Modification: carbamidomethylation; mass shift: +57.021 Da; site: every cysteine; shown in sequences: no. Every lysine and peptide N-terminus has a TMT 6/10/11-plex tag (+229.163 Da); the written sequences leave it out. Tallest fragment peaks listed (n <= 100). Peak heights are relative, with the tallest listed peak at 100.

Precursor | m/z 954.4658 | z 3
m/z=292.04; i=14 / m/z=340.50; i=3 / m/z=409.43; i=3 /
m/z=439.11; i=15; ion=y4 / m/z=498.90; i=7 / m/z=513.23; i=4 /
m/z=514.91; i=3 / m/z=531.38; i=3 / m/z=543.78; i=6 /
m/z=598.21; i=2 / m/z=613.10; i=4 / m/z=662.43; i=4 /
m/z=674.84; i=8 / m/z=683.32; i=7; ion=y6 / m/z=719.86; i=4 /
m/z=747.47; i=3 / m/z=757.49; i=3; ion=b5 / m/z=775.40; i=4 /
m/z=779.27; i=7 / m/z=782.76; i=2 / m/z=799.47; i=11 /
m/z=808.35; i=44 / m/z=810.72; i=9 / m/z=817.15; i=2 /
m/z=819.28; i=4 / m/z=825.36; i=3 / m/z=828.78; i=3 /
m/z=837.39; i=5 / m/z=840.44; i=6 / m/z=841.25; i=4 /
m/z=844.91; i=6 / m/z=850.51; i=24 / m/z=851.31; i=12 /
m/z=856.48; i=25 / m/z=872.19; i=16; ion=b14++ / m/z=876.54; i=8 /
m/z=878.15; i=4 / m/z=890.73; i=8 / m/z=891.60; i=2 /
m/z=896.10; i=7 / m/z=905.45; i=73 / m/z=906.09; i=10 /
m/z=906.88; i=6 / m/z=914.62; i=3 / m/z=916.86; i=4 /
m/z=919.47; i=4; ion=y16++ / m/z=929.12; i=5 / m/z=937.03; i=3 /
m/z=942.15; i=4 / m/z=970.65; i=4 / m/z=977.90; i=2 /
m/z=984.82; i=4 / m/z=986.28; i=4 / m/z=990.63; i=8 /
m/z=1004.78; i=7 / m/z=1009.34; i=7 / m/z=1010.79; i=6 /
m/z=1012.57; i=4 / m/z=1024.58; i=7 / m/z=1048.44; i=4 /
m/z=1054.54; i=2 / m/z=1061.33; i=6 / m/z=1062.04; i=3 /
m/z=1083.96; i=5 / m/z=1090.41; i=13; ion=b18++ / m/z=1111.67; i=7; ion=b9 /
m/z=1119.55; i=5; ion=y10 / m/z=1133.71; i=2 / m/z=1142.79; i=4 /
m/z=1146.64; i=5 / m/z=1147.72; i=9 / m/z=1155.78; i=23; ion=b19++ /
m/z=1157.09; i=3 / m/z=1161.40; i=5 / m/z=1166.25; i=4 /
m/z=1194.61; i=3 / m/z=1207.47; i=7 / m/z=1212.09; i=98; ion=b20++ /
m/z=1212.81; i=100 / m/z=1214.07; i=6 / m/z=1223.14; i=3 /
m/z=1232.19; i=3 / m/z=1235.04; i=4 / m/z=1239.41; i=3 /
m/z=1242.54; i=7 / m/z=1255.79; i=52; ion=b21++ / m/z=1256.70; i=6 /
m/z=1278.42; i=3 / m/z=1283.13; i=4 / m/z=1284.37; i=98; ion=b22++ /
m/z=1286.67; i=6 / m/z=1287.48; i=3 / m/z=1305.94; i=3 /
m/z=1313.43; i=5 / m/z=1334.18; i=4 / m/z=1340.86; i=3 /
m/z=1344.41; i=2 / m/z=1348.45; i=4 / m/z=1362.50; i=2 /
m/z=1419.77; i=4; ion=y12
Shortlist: {"GVEIEGPLSTETNWDIAHMISGFE": "confident, 99%"}
Modifications: only the fixed ones; Precursor error: -1.3 ppm; Matched intensity: 34%; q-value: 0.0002; Species: Homo sapiens

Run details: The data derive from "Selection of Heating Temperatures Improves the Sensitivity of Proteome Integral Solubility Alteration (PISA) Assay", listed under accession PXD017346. Sample species: Homo sapiens. Recorded for this sample: material: cell line lysate. Protease for the digest: trypsin. Spectra from Orbitrap Fusion, fragmentation method CID. Fragment tolerance: 0.5 m/z.